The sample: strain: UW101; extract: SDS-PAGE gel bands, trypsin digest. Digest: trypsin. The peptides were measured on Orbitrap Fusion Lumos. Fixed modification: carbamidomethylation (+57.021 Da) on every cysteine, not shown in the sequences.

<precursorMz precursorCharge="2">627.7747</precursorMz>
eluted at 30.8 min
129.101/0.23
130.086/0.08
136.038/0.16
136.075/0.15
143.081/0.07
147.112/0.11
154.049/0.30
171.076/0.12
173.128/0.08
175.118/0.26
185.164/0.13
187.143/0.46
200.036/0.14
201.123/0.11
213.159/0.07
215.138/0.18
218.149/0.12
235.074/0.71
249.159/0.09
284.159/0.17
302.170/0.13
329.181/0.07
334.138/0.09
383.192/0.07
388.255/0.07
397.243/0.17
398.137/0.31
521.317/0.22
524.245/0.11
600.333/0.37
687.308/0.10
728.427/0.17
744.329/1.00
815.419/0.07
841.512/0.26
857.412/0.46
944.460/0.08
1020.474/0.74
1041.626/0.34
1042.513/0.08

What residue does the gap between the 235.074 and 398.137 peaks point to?
The gap equals 163.063 and corresponds to tyrosine (Y), which has a residue mass of 163.063.

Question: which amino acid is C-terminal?
It is arginine (R).

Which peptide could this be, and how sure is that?
SM(ox)YIGYAYDR
P(correct): 0.99

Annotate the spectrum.
| m/z | ion |
|---|---|
| 136.075 | imm(Y) |
| 171.076 | b2-CH4SO+ |
| 175.118 | y1+ |
| 235.074 | b2+ |
| 334.138 | b3-CH4SO+ |
| 398.137 | b3+ |
| 524.245 | y4+ |
| 687.308 | y5+ |
| 744.329 | y6+ |
| 857.412 | y7+ |
| 1020.474 | y8+ |

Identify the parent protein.
Type IX secretion system membrane protein PorP/SprF (Fjoh_3951, A5FCV6), residues 260 to 269.

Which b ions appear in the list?
b2 and b3.

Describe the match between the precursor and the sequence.
A theoretical m/z of 627.7766 puts the error at -3.0 ppm.

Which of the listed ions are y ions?
y1, y4, y5, y6, y7 and y8.